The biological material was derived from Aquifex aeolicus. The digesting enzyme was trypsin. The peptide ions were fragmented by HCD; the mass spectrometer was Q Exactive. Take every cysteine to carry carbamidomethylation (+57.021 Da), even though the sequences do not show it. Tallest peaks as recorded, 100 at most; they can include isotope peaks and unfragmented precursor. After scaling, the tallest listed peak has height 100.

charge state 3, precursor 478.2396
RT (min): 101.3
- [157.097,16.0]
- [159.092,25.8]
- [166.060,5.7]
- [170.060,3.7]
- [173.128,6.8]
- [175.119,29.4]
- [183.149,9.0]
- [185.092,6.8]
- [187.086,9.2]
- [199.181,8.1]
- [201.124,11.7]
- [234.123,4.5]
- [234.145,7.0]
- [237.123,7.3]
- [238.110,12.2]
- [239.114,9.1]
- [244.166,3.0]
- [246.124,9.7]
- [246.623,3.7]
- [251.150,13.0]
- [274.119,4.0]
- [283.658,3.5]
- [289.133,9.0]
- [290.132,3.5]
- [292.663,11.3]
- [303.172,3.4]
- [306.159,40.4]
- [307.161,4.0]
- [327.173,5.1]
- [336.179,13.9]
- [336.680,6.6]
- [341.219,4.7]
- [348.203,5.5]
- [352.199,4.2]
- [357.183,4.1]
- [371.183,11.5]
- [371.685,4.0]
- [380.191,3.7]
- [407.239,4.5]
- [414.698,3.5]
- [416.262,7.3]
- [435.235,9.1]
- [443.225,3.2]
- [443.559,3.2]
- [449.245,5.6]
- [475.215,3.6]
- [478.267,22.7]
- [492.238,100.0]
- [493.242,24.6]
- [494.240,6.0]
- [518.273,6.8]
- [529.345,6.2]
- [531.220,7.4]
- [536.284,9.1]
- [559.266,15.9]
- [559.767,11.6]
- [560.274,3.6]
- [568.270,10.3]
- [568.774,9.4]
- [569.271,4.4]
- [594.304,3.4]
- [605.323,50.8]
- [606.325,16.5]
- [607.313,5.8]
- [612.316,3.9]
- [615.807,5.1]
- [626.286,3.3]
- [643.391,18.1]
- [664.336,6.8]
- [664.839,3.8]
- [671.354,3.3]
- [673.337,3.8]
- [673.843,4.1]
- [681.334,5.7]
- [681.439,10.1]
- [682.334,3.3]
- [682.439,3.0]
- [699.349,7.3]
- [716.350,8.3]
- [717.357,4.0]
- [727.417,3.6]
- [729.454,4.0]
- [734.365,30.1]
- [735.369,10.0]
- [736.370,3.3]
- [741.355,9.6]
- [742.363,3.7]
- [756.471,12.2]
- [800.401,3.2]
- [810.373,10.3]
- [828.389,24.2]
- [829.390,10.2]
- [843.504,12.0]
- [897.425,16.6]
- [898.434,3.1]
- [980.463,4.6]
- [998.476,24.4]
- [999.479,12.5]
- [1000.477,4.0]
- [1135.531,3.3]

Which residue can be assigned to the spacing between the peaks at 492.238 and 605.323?
Measured gap 113.085 versus residue mass 113.084: a match to leucine or isoleucine (L/I).

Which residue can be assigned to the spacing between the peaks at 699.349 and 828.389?
That is a gap of 129.040, so it matches glutamate (E) (residue mass 129.043).

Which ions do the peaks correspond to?
175.119 is y1 +R, 306.159 is y2 +M, 492.238 is y3 +W, 605.323 is y4 +L, 734.365 is y5 +E, 897.425 is y6 +Y, 998.476 is y7 +T, 1135.531 is y8 +H, 568.270 is y8²⁺, 673.337 is y10²⁺ +PI, 185.092 is b2 +SP, 435.235 is b4 +IH, 536.284 is b5 +T, 699.349 is b6 +Y, 828.389 is b7 +E, 414.698 is b7²⁺, 289.133 is y2-NH3, 475.215 is y3-NH3, 238.110 is y3-NH3²⁺, 716.350 is y5-H2O, 980.463 is y7-H2O, 559.266 is y8-H2O²⁺, 615.807 is y9-H2O²⁺, 664.336 is y10-H2O²⁺, 518.273 is b5-H2O, 681.334 is b6-H2O, 810.373 is b7-H2O, 157.097 is a2, 407.239 is a4, 671.354 is a6, 239.114 is int. HT, 251.150 is int. IH, 348.203 is int. PIH, 352.199 is int. IHT, 531.220 is int. HTYE, 612.316 is int. PIHTY, 741.355 is int. PIHTYE, 159.092 is immonium W, 307.161 is y2 M+1, 493.242 is y3 M+1, 559.767 is y8-H2O²⁺ M+1, 560.274 is y8-H2O²⁺ M+2, 568.774 is y8²⁺ M+1, 569.271 is y8²⁺ M+2, 606.325 is y4 M+1, 664.839 is y10-H2O²⁺ M+1, 673.843 is y10²⁺ M+1, 682.334 is b6-H2O M+1, 717.357 is y5-H2O M+1, 735.369 is y5 M+1, 736.370 is y5 M+2, 742.363 is int. PIHTYE M+1, 829.390 is b7 M+1, 898.434 is y6 M+1, 999.479 is y7 M+1, 1000.477 is y7 M+2

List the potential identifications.
* SPIHTYELWMR - firm

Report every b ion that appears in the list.
b2, b4, b5, b6 and b7.